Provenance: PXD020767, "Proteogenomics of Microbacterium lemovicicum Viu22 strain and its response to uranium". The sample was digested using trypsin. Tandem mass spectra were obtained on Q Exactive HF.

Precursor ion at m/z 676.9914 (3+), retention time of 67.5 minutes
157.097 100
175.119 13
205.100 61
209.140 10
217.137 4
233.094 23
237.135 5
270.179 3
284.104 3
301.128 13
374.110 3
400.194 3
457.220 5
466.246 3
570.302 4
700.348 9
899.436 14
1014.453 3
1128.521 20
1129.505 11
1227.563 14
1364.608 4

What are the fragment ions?
int GV	157.097
y1	175.119
a2	205.100
int HV-CO	209.140
b2	233.094
int HV	237.135
int LGV	270.179
int YH	301.128
int VYH	400.194
int GVYH	457.220
y3	466.246
y5	700.348
y7	899.436
y8	1014.453
y9	1128.521
y10	1227.563
y11	1364.608

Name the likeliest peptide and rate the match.
TMLGVYHVNDAQSFYQR (prob. 99%)

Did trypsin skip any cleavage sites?
Zero missed sites.

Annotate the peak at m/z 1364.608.
Assignment for m/z 1364.608: y11, i.e. the last 11 residues (HVNDAQSFYQR), charge 1+.

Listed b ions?
b2.